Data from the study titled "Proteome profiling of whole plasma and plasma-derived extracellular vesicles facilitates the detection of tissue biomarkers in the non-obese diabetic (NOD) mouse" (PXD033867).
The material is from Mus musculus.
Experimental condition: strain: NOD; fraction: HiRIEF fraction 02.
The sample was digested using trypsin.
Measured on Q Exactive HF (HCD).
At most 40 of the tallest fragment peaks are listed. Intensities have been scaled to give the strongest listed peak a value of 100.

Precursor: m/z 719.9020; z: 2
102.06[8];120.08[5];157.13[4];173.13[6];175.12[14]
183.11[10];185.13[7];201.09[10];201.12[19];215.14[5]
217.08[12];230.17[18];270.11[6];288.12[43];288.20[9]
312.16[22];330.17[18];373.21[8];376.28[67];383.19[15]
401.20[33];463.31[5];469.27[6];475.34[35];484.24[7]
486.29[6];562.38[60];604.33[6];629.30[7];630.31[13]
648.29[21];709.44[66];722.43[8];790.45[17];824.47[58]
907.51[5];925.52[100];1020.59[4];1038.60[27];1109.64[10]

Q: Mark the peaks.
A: y1 +K(+229.16) (376.28); y2 +V (475.34); y3 +S (562.38); y4 +F (709.44); y5 +D (824.47); y6 +T (925.52); y7 +L (1038.60); y8 +A (1109.64); b2 +LS (201.12); b3 +E (330.17); b4 +A (401.20); y6-H2O (907.51); y7-H2O (1020.59); b2-H2O (183.11); b3-H2O (312.16); b4-H2O (383.19); a2 (173.13); a4 (373.21); int AL-CO (157.13); int AL (185.13); int EA (201.09); int LT (215.14); int SE (217.08); int SEA-H2O (270.11); int SEA (288.12); E immonium (102.06); F immonium (120.08); intact tag (230.17)

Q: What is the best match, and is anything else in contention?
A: LSEALTDFSVK(+229.16)
Confidence in the match: very strong

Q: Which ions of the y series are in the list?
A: y1, y2, y3, y4, y5, y6, y7 and y8.

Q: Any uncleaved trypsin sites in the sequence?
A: Missed cleavages: none.

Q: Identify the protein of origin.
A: Plasma protease C1 inhibitor (Serping1, P97290), residues 147 to 157.

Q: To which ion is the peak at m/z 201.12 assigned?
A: Peak at m/z 201.12, assigned b2: the first 2 residues (LS), charge 1+.